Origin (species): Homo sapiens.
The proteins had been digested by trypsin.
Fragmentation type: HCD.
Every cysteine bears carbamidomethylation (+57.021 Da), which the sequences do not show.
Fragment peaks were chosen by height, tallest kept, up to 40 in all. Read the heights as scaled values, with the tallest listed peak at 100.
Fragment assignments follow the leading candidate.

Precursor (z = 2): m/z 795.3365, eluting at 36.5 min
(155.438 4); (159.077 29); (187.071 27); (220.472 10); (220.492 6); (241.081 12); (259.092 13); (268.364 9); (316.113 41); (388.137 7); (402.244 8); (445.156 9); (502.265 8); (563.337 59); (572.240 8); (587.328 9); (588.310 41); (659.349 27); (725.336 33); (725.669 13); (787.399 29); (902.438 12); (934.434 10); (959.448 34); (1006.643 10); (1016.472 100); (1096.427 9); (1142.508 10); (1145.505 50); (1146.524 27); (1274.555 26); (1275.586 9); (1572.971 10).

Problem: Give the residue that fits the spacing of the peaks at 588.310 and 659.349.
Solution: The residue mass of alanine (A) is 71.037, which matches the gap of 71.039.

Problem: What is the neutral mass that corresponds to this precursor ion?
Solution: (m/z − 1.00728) × 2 = 1588.658 Da.

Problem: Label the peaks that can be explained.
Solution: 402.24: y3; 588.31: y5; 659.35: y6; 787.40: y7; 902.44: y8; 959.45: y9; 1016.47: y10; 1145.51: y11; 1274.56: y12; 187.07: b2; 316.11: b3; 445.16: b4; 159.08: a2; 241.08: EE-H2O internal; 259.09: EE internal; 388.14: EEE internal

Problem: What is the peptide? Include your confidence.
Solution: {"DAEEEGGDQAGQ(+0.98)NIR": 0.95}

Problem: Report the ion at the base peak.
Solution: The peak at m/z 1016.472 is the ion y10, which here means the last 10 residues (GGDQAGQNIR), charge 1+.

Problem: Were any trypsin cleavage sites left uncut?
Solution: It has none.